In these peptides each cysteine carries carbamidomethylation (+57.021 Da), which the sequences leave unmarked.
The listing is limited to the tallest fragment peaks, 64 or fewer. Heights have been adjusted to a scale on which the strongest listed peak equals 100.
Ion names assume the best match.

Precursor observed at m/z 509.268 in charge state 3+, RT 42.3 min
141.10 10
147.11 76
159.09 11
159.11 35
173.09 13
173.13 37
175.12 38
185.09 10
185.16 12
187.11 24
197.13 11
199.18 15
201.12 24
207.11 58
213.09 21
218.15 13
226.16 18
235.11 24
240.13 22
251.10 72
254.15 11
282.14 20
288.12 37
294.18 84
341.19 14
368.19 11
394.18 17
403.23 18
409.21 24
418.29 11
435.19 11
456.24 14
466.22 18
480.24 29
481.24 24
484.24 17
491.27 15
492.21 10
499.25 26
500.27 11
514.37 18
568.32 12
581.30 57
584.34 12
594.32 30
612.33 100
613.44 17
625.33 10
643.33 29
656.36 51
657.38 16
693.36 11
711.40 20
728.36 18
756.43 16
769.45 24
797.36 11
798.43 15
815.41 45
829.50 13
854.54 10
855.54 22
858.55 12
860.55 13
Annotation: 147.11 y1, 226.16 b2, 282.14 y5-H2O^2, 288.12 int. TAD, 294.18 y2, 341.19 b3, 409.21 y3, 435.19 int. FTAD, 480.24 y4, 481.24 b5-H2O, 499.25 b5, 581.30 y5, 584.34 a6, 594.32 b6-H2O, 612.33 b6, 711.40 b7, 728.36 y6, 798.43 b8, 815.41 y7
Plausible peptides: {"KPDGTLVSFTADFK": "99%"}
Theoretical neutral mass: 1524.7824 Da; Bonds covered: 11 of 13; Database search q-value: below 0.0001; From protein: Out at first protein homolog (OAF, Q86UD1); Position in protein: 63-76; Taxon: Homo sapiens; Precursor neutral mass: 1524.782 Da

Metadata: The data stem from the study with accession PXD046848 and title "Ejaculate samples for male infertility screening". The sample was prepared from Homo sapiens. The study compares the proteome of whole ejaculate with the proteomes of seminal plasma and spermatozoa separated from the same ejaculate. The aim is to judge whether ejaculate can serve as a simple specimen for protein markers of male fertility. Semen came from three healthy normozoospermic fertile donors; each fraction was measured by label-free shotgun proteomics with technical replicate injections. Conditions of this sample: material: whole ejaculate; clinical group: healthy normozoospermic fertile. Proteolysis was carried out with trypsin. The instrument in this experiment was Q Exactive HF.